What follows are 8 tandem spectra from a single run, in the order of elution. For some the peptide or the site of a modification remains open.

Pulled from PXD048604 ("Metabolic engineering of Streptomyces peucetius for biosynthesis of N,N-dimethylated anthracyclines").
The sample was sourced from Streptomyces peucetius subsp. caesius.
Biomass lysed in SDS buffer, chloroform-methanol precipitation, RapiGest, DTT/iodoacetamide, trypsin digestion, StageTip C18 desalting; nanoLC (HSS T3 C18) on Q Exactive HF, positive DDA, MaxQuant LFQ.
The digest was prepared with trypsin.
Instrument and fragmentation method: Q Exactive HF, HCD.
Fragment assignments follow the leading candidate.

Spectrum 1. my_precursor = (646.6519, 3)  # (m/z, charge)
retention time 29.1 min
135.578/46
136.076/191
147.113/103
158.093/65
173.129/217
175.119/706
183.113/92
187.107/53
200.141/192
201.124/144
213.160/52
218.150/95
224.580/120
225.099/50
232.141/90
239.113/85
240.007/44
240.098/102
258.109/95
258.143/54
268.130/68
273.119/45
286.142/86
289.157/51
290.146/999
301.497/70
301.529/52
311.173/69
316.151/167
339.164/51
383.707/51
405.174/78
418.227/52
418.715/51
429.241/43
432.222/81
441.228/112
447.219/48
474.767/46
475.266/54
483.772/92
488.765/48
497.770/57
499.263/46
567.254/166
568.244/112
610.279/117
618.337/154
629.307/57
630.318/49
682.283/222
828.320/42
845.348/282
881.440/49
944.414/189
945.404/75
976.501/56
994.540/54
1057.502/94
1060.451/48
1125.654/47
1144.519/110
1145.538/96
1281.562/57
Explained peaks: immonium Y = 136.076, y_1-NH3 = 158.093, int VT-CO = 173.129, y_1 = 175.119, b_2-NH3 = 183.113, b_2 = 200.141, int VT = 201.124, int LV = 213.160, int HS = 225.099, int TH = 239.113, int EQ-H2O = 240.098, int EQ = 258.109, y_2-NH3 = 273.119, y_2 = 290.146, b_3-H2O = 311.173, y_3 = 405.174, b_8-H2O++ = 432.222, b_8++ = 441.228, b_9-H2O++ = 488.765, b_9++ = 497.770, y_4 = 568.244, y_5 = 682.283, y_6-NH3 = 828.320, y_6 = 845.348, b_8 = 881.440, y_7 = 944.414, b_9 = 994.540, y_8 = 1057.502, y_9 = 1144.519
Possible peptides: {"AKEQVTHSLVYNYN(+0.98)DR": "98%"}
Theoretical neutral mass: 1936.9279 Da
Explained intensity: 64%
Cleavages seen: 10 of 15
Precursor neutral mass: 1936.934 Da

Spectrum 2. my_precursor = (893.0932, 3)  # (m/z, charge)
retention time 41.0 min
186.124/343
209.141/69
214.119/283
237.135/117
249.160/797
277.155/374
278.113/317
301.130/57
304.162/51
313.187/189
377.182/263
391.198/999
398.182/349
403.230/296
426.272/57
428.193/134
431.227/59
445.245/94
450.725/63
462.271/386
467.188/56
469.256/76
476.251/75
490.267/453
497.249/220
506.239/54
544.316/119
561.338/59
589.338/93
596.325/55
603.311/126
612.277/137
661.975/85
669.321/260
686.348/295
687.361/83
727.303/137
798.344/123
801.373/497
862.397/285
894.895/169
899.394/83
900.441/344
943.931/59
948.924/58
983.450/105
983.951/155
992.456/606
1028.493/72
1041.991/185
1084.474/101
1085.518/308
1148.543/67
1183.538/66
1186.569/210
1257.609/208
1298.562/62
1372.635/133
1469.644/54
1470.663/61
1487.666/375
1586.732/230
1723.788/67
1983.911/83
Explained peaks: a_2 = 249.160, b_2 = 277.155, y_2 = 304.162, int NVV = 313.187, int YNV = 377.182, b_3 = 391.198, y_3 = 403.230, a_4 = 462.271, int YNVV = 476.251, b_4 = 490.267, a_5 = 561.338, b_5 = 589.338, y_5 = 603.311, b_14++ = 801.373
Possible peptides: {"LYNVVPYH(+57.02)VDDATGQVDMAEVER": "25%", "LYNVVPYHVD(+57.02)DATGQVDMAEVER": "5%", "anything else": "70%"}
Precursor neutral mass: 2676.258 Da

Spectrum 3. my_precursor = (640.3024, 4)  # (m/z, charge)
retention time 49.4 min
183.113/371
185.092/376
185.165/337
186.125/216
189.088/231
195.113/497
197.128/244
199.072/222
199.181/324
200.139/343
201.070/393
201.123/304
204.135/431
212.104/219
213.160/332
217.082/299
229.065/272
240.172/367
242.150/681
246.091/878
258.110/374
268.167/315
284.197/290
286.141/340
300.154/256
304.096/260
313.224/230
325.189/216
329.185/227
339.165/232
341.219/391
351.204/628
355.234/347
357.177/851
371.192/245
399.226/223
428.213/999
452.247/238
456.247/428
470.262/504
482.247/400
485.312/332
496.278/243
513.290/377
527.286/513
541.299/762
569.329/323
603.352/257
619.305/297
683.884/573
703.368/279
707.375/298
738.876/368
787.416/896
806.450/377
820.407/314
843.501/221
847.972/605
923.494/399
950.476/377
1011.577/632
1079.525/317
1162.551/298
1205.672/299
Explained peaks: nothing assigned
Possible peptides: none found
Precursor neutral mass: 2557.180 Da

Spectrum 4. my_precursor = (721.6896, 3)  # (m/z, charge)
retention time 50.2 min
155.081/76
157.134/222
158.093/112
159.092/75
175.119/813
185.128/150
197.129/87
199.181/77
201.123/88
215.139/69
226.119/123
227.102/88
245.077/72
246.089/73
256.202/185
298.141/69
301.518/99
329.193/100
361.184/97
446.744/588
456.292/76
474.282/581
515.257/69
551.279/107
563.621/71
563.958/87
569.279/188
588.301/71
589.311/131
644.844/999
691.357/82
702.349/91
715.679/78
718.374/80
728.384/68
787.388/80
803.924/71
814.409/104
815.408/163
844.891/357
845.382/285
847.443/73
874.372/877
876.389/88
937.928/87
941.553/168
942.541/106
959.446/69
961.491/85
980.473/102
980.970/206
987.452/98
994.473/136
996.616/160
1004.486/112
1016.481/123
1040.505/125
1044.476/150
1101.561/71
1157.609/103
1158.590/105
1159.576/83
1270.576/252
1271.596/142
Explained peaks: int GP = 155.081, a_2 = 157.134, y_1-NH3 = 158.093, immonium W = 159.092, y_1 = 175.119, b_2 = 185.128, int PE = 227.102, int ED = 245.077, y_6++ = 446.744, y_3 = 474.282, y_8-NH3++ = 551.279, y_9++ = 588.301, y_4 = 589.311, y_10++ = 644.844, y_11++ = 702.349, p-NH3+++ = 715.679, y_5-NH3 = 728.384, b_14++ = 844.891, b_7 = 874.372, b_15++ = 937.928, y_15-H2O++ = 980.473, y_15-H2O++ M+1 = 980.970, b_8 = 987.452, b_16++ = 994.473, y_7-NH3 = 1004.486, y_16-NH3++ = 1016.481, b_9 = 1044.476, y_8-NH3 = 1101.561, b_11 = 1270.576
Possible peptides: {"LAC(+57.02)EREDLGPEFRDWLR with an M+1 precursor": "99%"}
Theoretical neutral mass: 2161.0375 Da
Explained intensity: 65%
Cleavages seen: 10 of 16
Precursor neutral mass: 2162.047 Da (M+1 peak)

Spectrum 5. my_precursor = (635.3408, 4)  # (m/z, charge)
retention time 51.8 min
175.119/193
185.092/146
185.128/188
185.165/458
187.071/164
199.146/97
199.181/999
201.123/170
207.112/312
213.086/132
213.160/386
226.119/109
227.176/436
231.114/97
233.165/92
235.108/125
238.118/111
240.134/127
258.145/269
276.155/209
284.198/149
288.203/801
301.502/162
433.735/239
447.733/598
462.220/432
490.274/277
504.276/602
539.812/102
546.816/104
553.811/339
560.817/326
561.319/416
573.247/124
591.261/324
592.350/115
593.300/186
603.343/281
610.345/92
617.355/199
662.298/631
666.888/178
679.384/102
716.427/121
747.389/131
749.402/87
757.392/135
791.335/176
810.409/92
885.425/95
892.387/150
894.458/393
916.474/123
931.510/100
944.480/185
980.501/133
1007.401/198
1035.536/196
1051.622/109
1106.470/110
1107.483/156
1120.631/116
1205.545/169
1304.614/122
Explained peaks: a_2 = 199.181, b_2 = 227.176, y_2-H2O = 258.145, y_2 = 276.155, y_4 = 462.220, b_10++ = 560.817, b_10++ M+1 = 561.319, y_5-H2O = 573.247, y_5 = 591.261, b_11++ = 617.355, y_6 = 662.298, b_12++ = 666.888, b_13++ = 716.427, y_7 = 791.335, y_8 = 892.387, y_18-H2O++ = 980.501, y_9 = 1007.401, y_10 = 1106.470, b_10 = 1120.631, y_11 = 1205.545, y_12 = 1304.614
Possible peptides: {"ILFGELRPGHIVVVDTEAEGEEK with an M+1 precursor": "99%"}
Theoretical neutral mass: 2536.3173 Da
Explained intensity: 40%
Cleavages seen: 12 of 22
Precursor neutral mass: 2537.334 Da (M+1 peak)

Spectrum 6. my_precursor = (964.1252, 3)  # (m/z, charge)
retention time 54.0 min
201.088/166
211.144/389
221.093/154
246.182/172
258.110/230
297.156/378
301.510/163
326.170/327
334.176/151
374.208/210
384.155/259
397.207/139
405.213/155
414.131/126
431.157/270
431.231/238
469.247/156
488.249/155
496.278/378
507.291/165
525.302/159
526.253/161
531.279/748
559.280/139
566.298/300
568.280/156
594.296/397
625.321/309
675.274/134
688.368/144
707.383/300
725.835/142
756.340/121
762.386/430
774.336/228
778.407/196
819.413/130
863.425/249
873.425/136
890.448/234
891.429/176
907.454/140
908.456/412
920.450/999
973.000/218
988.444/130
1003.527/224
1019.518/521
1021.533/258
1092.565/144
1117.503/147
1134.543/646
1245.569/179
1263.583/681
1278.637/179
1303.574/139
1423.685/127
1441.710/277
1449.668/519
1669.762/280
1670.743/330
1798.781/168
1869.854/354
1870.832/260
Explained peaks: nothing assigned
Possible peptides: not identified
Precursor neutral mass: 2889.354 Da

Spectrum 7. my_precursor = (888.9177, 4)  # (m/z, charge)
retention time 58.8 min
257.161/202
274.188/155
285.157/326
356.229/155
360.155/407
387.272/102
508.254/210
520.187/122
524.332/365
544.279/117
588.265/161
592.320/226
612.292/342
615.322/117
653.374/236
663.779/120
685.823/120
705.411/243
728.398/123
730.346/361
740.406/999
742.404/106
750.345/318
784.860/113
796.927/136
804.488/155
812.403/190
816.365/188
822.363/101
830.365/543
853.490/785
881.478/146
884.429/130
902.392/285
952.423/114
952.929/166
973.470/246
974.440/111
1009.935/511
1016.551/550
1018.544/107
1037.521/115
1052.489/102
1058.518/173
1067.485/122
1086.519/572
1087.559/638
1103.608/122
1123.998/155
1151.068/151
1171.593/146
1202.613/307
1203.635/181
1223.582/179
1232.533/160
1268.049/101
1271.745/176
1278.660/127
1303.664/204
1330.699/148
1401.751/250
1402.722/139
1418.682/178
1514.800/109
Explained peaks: y_2-NH3 = 257.161, y_2 = 274.188, int PFD = 360.155, y_3 = 387.272, int C(+57.02)PFD = 520.187, y_4 = 524.332, b_6 = 544.279, int PFDLD = 588.265, b_13++ = 612.292, b_7 = 615.322, y_5 = 653.374, b_14++ = 685.823, b_8 = 730.346, y_6 = 740.406, b_15++ = 750.345, b_16++ = 830.365, y_7 = 853.490, b_10 = 902.392, b_18++ = 952.423, b_18++ M+1 = 952.929, b_19++ = 1009.935, y_8 = 1016.551, a_12 = 1058.518, b_12 = 1086.519, b_21++ = 1123.998, y_10 = 1202.613, b_13 = 1223.582, y_11 = 1303.664, y_12 = 1418.682
Possible peptides: {"RTSAGAADGDAIHFEC(+57.02)PFDLDTDAYLSEHLVR with an M+3 precursor": "99%"}
Theoretical neutral mass: 3548.6267 Da
Explained intensity: 60%
Cleavages seen: 21 of 31
Precursor neutral mass: 3551.642 Da (M+3 peak)

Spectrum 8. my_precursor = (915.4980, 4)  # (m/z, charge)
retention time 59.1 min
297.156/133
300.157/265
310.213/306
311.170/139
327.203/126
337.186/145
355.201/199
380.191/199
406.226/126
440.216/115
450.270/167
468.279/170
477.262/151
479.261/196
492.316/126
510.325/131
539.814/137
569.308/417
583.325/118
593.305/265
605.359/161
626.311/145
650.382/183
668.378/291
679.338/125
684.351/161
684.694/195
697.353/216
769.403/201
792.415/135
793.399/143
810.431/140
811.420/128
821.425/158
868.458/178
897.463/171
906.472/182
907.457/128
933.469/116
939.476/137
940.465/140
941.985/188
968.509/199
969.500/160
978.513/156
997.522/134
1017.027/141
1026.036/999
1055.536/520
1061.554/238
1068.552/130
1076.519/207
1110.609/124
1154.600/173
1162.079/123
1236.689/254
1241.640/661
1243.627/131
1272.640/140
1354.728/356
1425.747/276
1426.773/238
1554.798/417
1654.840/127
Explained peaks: int PAAG = 297.156, int AVE = 300.157, int PVI = 310.213, int AAPA = 311.170, a_4 = 327.203, b_4-H2O = 337.186, b_4 = 355.201, y_4 = 406.226, b_5-H2O = 450.270, b_5 = 468.279, y_5 = 477.262, int PVITV = 510.325, b_12++ = 583.325, y_6 = 605.359, b_7-H2O = 650.382, b_14++ = 668.378, y_21+++ = 684.351, y_15-NH3++ = 769.403, y_8 = 821.425, y_18-H2O++ = 897.463, y_18++ = 906.472, y_19-NH3++ = 933.469, y_19++ = 941.985, y_9 = 968.509, y_21-H2O++ = 1017.027, y_21++ = 1026.036, y_10 = 1055.536, y_22++ = 1061.554, y_11 = 1154.600, b_13 = 1236.689, y_12 = 1241.640, y_13 = 1354.728, y_14 = 1425.747, y_15 = 1554.798
Possible peptides: {"GTPVITVKPNSAAVEAAPAAGTVEALSVSFSEKATGTK with an M+2 precursor": "99%"}
Theoretical neutral mass: 3655.9309 Da
Explained intensity: 62%
Cleavages seen: 20 of 37
Precursor neutral mass: 3657.963 Da (M+2 peak)